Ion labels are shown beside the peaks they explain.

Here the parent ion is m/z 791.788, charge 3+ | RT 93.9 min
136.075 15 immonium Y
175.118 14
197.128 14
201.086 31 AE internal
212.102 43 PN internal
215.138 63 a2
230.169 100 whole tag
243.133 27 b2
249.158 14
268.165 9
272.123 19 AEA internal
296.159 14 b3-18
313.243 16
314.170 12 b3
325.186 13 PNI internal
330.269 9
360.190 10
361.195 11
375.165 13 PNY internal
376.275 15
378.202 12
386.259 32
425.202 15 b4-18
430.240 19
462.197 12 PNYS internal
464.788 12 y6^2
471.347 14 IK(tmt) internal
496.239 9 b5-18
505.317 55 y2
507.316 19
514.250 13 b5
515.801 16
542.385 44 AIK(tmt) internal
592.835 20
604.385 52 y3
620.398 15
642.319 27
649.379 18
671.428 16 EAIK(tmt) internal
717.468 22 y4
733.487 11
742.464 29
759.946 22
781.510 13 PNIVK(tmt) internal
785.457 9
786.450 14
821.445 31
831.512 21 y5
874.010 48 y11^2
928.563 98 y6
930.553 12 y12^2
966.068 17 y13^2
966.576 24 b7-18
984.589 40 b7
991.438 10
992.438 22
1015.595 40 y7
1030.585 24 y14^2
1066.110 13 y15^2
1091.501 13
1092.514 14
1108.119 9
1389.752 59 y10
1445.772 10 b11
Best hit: ELAEAIK(tmt)PNYSPNIVK(tmt)E
Estimated confidence: confident
Modified residues: a TMT 6/10/11-plex tag on K7 and a TMT 6/10/11-plex tag on K16
Molecular formula: C102[13C]8H179N23[15N]2O32
Calculated monoisotopic mass: 2372.3357 Da
Bond coverage: 12 of 16
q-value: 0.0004
From protein: CN hydrolase domain-containing protein (UPB1, A0ABI8A9B9)
Species: Felis catus
Order not fixed by the main ion series: E1-L2, P8-Y10, K16-E17

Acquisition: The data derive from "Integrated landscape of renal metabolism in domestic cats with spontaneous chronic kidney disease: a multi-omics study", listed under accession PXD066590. The sample is from Felis catus. Experimental condition: material: kidney cortex. The digest was prepared with trypsin. Instrument for these spectra: Orbitrap Fusion Lumos.